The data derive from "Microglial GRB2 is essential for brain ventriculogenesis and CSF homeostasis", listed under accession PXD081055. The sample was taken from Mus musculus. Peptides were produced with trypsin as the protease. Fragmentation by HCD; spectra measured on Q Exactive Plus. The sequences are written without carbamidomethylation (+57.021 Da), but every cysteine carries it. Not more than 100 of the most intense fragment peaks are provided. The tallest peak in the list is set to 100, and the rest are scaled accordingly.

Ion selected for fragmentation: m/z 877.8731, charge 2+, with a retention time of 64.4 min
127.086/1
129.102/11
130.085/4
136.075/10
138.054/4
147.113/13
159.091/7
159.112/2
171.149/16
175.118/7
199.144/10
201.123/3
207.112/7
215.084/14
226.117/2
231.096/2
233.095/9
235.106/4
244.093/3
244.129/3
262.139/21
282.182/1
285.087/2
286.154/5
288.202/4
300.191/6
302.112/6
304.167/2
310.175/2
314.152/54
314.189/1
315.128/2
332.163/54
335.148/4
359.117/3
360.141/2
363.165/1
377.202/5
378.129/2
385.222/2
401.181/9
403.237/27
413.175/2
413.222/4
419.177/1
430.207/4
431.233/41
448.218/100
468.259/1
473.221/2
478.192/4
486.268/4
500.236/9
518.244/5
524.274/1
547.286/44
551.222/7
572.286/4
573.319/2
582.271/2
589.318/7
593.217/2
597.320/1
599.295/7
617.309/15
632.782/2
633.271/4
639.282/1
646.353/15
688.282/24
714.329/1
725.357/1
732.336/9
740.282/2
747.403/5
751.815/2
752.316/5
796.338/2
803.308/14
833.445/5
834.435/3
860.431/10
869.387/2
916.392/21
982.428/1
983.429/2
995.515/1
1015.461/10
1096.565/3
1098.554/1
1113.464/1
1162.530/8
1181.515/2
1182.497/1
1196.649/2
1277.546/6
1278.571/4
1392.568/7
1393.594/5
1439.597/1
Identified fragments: 136.08 [imm(Y)] | 175.12 [y1] | 207.11 [a2] | 235.11 [b2] | 335.15 [y2] | 363.17 [b3] | 478.19 [b4] | 551.22 [y4] | 593.22 [b5] | 639.28 [y10^2] | 688.28 [y5] | 740.28 [b6] | 751.82 [y12-H2O^2] | 752.32 [y12-NH3^2] | 796.34 [y13^2] | 803.31 [y6] | 916.39 [y7] | 1015.46 [y8] | 1162.53 [y9] | 1277.55 [y10] | 1392.57 [y11]
Proposed sequence: YAQDDFVLDHSECR 99%
Elemental formula: C74H107N21O27S
Mass error: -2.8 ppm
Bonds covered: 12 of 13
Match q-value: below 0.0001
Protein: Serine/threonine-protein kinase DCLK2 (Dclk2, Q6PGN3)
Position in protein: 275-288
Protein's organism: Mus musculus
Observed mass: 1753.732 Da
Order not shown by the fragments: S11-E12
Probably co-isolated: VVTEEVTTTTTTITEK (2+, m/z 876.96): 147.11 [y1] | 199.14 [b2] | 300.19 [b3] | 377.20 [y3] | 995.52 [y9] | 1096.57 [y10]